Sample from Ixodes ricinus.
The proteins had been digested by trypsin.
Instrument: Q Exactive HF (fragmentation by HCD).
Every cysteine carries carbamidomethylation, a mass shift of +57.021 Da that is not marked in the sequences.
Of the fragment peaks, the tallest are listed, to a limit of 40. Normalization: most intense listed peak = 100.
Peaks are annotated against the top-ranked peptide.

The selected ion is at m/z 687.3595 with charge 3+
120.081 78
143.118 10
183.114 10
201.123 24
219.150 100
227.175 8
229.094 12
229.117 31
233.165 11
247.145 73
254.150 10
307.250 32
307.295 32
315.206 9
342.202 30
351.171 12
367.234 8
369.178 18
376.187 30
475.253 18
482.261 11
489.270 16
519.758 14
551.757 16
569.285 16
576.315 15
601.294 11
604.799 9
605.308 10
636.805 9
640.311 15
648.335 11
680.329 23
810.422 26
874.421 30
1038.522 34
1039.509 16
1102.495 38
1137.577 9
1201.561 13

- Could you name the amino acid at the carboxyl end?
  K = lysine.

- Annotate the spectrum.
  F immonium = 120.081, LS-H2O internal = 183.114, LS internal = 201.123, a_2 = 219.150, LL internal = 227.175, GGN internal = 229.094, LD internal = 229.117, b_2 = 247.145, LDL internal = 342.202, y_3 = 351.171, FLD internal = 376.187, b_4 = 475.253, FLDL internal = 489.270, y_11-CH4SO++ = 519.758, y_11++ = 551.757, y_5 = 569.285, y_6-CH4SO = 576.315, y_12++ = 601.294, y_18+++ = 605.308, y_13++ = 636.805, y_6 = 640.311, y_14++ = 680.329, y_8-CH4SO = 810.422, y_8 = 874.421, y_11 = 1102.495, y_12-CH4SO = 1137.577, y_12 = 1201.561

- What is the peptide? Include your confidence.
    VFLDLLSAVGGNPHAAFGM(+15.99)K | confident